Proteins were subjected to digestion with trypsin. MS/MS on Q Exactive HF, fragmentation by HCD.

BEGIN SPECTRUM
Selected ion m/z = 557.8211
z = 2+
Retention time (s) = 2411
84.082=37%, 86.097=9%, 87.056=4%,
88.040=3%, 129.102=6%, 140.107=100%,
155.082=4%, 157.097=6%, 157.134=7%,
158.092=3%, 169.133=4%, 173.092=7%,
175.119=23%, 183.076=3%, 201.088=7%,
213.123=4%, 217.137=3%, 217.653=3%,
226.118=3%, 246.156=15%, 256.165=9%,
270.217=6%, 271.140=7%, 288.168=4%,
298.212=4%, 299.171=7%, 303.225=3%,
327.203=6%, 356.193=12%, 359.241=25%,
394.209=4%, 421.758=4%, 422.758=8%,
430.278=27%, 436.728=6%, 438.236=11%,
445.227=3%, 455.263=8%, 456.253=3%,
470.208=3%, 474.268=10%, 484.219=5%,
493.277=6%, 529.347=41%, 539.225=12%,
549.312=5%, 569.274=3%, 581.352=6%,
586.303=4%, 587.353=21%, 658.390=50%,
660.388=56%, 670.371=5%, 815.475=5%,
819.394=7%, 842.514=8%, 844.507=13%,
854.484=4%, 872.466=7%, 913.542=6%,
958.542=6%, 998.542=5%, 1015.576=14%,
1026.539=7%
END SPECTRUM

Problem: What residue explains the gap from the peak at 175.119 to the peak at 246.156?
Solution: With a residue mass of 71.037, alanine (A) matches the gap of 71.037.

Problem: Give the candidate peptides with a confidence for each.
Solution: VGNK(prop)MVK(prop)AR
Posterior probability: 90%
Also possible: -

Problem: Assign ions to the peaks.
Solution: 87.056 is imm N; 129.102 is a2; 157.097 is b2; 158.092 is y1-17; 175.119 is y1; 246.156 is y2; 271.140 is b3; 356.193 is internal-GNK(prop); 422.758 is y6(2+); 430.278 is y3; 438.236 is b4-17; 455.263 is b4; 529.347 is y4; 549.312 is prec-17(2+); 569.274 is b5-17; 586.303 is b5; 660.388 is y5; 844.507 is y6; 998.542 is y8-17; 1015.576 is y8

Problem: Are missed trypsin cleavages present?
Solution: No.

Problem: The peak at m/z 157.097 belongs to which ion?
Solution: Ion: b2. m/z: 157.097. Corresponds to the first 2 residues (VG), charge 1+.

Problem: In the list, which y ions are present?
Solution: y1, y2, y3, y4, y5, y6 and y8.